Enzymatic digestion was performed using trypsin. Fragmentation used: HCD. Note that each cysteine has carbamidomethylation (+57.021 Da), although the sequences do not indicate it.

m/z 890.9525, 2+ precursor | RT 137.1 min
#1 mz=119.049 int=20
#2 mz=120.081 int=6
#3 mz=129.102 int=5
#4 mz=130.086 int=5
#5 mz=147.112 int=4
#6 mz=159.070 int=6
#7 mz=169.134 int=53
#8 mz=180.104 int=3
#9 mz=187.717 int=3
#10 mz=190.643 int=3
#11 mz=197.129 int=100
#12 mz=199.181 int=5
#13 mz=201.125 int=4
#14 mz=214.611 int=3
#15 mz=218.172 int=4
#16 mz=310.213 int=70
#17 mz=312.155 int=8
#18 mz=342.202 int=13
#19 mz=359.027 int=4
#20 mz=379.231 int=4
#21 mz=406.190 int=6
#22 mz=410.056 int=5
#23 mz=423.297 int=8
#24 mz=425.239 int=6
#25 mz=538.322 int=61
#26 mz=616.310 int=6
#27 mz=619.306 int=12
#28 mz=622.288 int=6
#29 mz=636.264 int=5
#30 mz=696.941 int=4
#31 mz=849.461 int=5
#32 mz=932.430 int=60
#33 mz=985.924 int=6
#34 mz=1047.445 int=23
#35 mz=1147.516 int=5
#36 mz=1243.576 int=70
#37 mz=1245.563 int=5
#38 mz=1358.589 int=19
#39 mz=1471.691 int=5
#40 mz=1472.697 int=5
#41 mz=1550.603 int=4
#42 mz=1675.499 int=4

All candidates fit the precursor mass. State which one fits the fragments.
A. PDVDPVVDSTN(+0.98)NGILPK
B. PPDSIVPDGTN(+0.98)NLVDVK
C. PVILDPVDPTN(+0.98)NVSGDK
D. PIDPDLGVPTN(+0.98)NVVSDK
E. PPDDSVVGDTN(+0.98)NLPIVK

Best fit: C
Per candidate, the matched b and y ions number 2 for A, 1 for B, 14 for C, 1 for D and 1 for E.

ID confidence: 95%
Assigned peaks: 147.112 y1, 406.190 y4, 619.306 y6, 932.430 y9, 1047.445 y10, 1243.576 y12, 622.288 y12^2, 1358.589 y13, 1471.691 y14, 197.129 b2, 310.213 b3, 423.297 b4, 538.322 b5, 849.461 b8, 129.102 y1-H2O, 130.086 y1-NH3, 169.134 a2, 312.155 internal DPV, 342.202 internal ILD, 425.239 internal LDPV, 1472.697 y14 13C